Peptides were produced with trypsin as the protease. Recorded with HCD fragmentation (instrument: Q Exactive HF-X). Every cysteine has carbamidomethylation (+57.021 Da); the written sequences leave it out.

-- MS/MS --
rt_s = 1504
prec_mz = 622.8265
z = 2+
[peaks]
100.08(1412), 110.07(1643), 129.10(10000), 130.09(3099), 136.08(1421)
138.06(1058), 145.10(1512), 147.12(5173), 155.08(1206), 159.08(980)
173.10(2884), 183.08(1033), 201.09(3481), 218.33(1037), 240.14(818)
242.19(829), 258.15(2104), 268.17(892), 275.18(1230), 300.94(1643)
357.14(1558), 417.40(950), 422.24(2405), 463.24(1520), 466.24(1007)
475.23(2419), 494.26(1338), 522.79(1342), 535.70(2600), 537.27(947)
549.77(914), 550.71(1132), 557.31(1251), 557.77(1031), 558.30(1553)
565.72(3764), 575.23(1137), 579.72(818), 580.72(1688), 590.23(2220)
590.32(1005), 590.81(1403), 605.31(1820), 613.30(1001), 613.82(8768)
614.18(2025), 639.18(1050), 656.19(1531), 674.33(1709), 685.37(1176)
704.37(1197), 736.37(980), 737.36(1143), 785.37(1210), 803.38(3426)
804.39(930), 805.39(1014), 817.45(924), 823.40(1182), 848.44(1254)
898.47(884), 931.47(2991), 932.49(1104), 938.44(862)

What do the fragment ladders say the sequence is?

The precursor at m/z 622.8265, charge 2+, has a neutral mass of 1243.638 Da.

y ions in order from the C-terminus, measured from water plus a proton (19.018):
y1 147.12: +128.10 = K
y2 275.18: +128.06 = Q
y3 422.24: +147.06 = F
y4 537.27: +115.03 = D
y5 674.33: +137.06 = H
y6 803.38: +129.05 = E
y7 931.47: +128.09 = K
Mass difference, last y ion to MH+: 313.18 = a gap (residues unknown)

Reading the b ions from the N-terminus, with a proton (1.007) as the start:
b2 201.09: +200.08 = perhaps A + E (order unknown)
b 823.40: +622.31 = a gap (residues unknown)
Going from the last b ion to the whole peptide (MH+ minus water): 403.24 = a gap (residues unknown)

Across the two ladders, b 201.09 to the complement of y 931.47: 113.09 = L/I

From these steps alone: <200.08>LKEHDFQK. Mass does not tell L from I, so L stands for either.

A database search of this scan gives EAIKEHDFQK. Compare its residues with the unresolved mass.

EA weighs 200.080, for the gap of 200.08.
Calculated mass 1243.620 Da; observed 1243.638 Da.

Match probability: 99%
Annotation:
mz,ion
147.12,y1
275.18,y2
422.24,y3
537.27,y4
674.33,y5
803.38,y6
931.47,y7
466.24,y7^2+
522.79,y8^2+
558.30,y9^2+
201.09,b2
823.40,b7
549.77,b9^2+
129.10,y1-18
130.09,y1-17
258.15,y2-17
785.37,y6-18
183.08,b2-18
805.39,b7-18
173.10,a2
613.82,precursor-18^2+
242.19,internal IK
110.07,imm. H